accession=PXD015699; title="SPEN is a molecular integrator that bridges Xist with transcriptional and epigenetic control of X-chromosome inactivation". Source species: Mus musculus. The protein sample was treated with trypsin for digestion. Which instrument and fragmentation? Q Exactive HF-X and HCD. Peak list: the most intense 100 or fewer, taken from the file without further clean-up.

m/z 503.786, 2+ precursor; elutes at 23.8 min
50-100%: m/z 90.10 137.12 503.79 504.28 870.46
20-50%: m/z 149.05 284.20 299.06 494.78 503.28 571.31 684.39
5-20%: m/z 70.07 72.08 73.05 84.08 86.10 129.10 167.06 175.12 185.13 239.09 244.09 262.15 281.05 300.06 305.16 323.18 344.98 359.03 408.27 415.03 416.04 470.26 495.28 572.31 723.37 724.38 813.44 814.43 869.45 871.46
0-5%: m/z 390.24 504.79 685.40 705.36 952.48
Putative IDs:
* K(+8.01)GEITGEVR(+10.01) (80%)
* K(+8.01)GELTGEVR(+10.01) (20%)
Mass alone cannot separate the I and L versions.
Neutral mass: 1005.557 Da
Fragment ions under the best match:
72.08	immonium V
86.10	immonium L/I
185.13	y1
284.20	y2
323.18	b3
470.26	y4
494.78	prec-H2O++
495.28	prec-H2O++ M+1
503.79	prec++
504.28	prec++ M+1
504.79	prec++ M+2
571.31	y5
572.31	y5 M+1
684.39	y6
685.40	y6 M+1
723.37	b7
813.44	y7
870.46	y8
871.46	y8 M+1